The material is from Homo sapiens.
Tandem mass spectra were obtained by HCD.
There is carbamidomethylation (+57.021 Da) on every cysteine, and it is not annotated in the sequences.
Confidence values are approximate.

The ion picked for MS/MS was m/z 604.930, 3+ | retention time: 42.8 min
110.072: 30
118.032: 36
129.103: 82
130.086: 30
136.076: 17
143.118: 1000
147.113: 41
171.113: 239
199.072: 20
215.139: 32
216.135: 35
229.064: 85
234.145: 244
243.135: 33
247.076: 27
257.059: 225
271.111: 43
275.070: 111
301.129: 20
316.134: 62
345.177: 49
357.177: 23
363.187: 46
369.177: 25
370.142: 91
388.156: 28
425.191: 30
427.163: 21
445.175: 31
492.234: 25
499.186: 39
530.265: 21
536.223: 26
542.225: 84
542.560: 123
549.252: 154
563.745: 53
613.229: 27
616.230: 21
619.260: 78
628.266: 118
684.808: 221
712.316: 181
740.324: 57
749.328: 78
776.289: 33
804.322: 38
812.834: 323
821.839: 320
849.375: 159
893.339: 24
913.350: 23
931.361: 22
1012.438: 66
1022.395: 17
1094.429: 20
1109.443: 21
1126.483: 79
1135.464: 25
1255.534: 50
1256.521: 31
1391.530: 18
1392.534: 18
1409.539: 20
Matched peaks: y1 at 147.113, y2 at 234.145, y3 at 363.187, y4 at 492.234, y5 at 549.252, y6 at 712.316, y7 at 849.375, y7 2+ at 425.191, y8 at 1012.438, y9 at 1126.483, y9 2+ at 563.745, y10 at 1255.534, y10 2+ at 628.266, y11 2+ at 684.808, y12 2+ at 749.328, b2 at 316.134, b3 at 445.175, y1-H2O at 129.103, y1-NH3 at 130.086, y2-H2O at 216.135, y3-H2O at 345.177, y10-H2O 2+ at 619.260, y12-H2O 2+ at 740.324, b3-H2O at 427.163, internal LEN at 357.177, H immonium at 110.072, Y immonium at 136.076
Likeliest peptide: (ac)-ICELENYHYGEESK
How sure: 99%
Chemical formula: C78H113N19O29S
Monoisotopic mass: 1811.7672 Da
Intensity explained: 38%
Cleavages seen: 12 of 13
Taxon: Homo sapiens
Precursor neutral mass: 1811.768 Da
Order not shown by the fragments: I1-C2